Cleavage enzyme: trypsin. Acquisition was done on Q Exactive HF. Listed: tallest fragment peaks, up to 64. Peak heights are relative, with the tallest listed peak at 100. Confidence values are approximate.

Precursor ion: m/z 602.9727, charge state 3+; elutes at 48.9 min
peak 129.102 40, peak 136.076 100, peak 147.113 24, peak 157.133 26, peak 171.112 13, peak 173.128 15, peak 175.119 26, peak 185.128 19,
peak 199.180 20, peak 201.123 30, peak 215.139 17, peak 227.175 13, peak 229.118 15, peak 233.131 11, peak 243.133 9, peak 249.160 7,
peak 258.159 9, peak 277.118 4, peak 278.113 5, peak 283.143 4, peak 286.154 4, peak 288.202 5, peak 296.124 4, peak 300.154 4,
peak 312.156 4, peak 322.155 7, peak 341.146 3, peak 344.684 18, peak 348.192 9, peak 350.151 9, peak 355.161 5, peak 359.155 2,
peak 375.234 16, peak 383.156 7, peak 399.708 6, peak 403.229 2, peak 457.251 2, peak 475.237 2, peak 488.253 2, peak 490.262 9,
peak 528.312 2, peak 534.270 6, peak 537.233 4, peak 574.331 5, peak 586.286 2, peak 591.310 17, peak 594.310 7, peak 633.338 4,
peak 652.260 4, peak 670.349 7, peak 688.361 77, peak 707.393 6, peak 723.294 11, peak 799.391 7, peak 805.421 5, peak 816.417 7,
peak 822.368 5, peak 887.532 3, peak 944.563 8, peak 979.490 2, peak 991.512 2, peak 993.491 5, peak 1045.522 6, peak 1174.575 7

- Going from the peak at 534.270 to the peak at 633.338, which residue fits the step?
  Spacing 99.068 -> valine (V), residue mass 99.068.

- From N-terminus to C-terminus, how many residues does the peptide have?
  A total of 16 residues.

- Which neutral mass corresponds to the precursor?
  The calculation (m/z − 1.00728) × 3 returns 1805.896 Da.

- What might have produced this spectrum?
  ALYWVETGAQPTDTVR
Est. probability: 0.99

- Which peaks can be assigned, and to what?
  136.076 imm(Y), 688.361 y6, 201.123 internal TV, 175.119 y1, 157.133 a2, 185.128 b2, 344.684 y6^2, 591.310 y5, 375.234 y3, 229.118 internal VE, 173.128 internal TV-CO, 350.151 internal YW, 348.192 b3, 258.159 internal WV-CO, 490.262 y4, 670.349 y6-H2O, 799.391 y7-NH3, 322.155 internal YW-CO, 1174.575 y11, 816.417 y7, 399.708 y7-H2O^2, 1045.522 y10, 534.270 b4, 286.154 internal WV, 633.338 b5, 359.155 internal ETGA

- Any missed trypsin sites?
  None.

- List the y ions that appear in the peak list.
  y1, y3, y4, y5, y6, y7, y10 and y11.

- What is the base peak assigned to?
  The peak at m/z 136.076 comes from imm(Y), that is, the immonium ion of tyrosine.